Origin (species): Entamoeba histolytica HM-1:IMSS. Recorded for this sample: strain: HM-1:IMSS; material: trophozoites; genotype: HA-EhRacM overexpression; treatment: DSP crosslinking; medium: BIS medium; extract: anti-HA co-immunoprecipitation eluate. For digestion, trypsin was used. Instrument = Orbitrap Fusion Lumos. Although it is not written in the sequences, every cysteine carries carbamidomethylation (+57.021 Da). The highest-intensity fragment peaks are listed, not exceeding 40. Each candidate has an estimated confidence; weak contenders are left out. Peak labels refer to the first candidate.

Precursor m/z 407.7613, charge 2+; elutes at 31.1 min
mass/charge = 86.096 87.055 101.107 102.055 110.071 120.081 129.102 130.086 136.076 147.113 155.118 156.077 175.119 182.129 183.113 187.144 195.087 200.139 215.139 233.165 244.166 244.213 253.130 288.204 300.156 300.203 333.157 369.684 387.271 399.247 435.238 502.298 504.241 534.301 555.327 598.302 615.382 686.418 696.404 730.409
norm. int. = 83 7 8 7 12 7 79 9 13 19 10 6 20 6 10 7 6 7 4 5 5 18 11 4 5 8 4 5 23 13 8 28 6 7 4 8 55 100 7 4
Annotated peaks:
175.119,y1+
387.271,y3+
502.298,y4+
615.382,y5+
686.418,y6+
200.139,b2+
182.129,b2-H2O+
183.113,b2-NH3+
101.107,a1+
399.247,p-NH3++
300.156,internal AID
86.096,imm L/I
ID: KAIDIVR
Certainty: 99%
PTMs: none; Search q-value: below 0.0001; Residues whose order the peaks leave open: I5-V6